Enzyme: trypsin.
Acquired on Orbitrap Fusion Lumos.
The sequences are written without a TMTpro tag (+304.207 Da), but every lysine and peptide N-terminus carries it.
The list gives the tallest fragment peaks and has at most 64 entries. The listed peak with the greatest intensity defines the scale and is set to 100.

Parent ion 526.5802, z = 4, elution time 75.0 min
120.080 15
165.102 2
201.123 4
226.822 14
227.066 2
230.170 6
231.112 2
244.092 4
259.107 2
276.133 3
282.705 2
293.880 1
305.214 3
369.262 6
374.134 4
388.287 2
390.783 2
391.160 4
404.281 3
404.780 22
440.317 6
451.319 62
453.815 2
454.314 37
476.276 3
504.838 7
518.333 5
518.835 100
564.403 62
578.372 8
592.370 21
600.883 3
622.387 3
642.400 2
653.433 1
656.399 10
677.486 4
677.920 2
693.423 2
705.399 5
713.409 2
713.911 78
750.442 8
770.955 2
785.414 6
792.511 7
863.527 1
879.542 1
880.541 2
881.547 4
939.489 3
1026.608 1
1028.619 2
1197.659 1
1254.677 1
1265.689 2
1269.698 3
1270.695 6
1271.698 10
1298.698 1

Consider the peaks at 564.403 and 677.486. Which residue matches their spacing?
The gap comes to 113.083. The residue that fits is leucine or isoleucine (L/I), residue mass 113.084.

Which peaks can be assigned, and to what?
451.32 is y1 +K, 564.40 is y2 +L, 282.71 is y2^2, 677.49 is y3 +I, 792.51 is y4 +D, 369.26 is b1^2 +K, 404.78 is b2^2 +A, 454.31 is b3^2 +V, 518.84 is b4^2 +E, 592.37 is b5^2 +F, 656.40 is b6^2 +Q, 713.91 is b7^2 +D, 705.40 is b7-NH3^2, 244.09 is internal QD, 276.13 is internal FQ, 391.16 is internal FQD, 120.08 is Imm-F, 305.21 is intact tag

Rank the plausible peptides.
KAVEFQDILK
Estimated confidence: almost certain, 99%

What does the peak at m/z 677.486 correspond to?
Ion y3 is the peak at m/z 677.486: the last 3 residues (ILK), charge 1+.

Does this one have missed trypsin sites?
After K1; 1 in total.